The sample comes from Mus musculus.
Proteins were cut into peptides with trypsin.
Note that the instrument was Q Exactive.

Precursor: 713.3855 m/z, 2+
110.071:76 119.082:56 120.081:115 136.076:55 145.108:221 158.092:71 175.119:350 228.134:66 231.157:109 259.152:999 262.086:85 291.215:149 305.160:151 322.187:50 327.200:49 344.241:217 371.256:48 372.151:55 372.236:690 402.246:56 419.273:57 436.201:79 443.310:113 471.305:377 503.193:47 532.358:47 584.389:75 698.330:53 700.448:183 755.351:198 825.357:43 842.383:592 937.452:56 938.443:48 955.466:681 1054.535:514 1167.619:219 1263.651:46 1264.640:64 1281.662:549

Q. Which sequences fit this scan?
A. (itraq4)-NIVLSGGSTMFR
Confidence: secure, 99%

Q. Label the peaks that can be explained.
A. 120.08 (imm(F)) | 145.11 (whole tag) | 158.09 (y1-NH3) | 175.12 (y1) | 231.16 (a1) | 259.15 (b1) | 305.16 (y2-NH3) | 322.19 (y2) | 344.24 (a2) | 372.24 (b2) | 436.20 (y3-NH3) | 443.31 (a3) | 471.31 (b3) | 584.39 (b4) | 698.33 (y6) | 755.35 (y7) | 825.36 (y8-NH3) | 842.38 (y8) | 937.45 (y9-H2O) | 938.44 (y9-NH3) | 955.47 (y9) | 1054.54 (y10) | 1167.62 (y11)

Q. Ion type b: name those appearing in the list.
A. b1, b2, b3 and b4.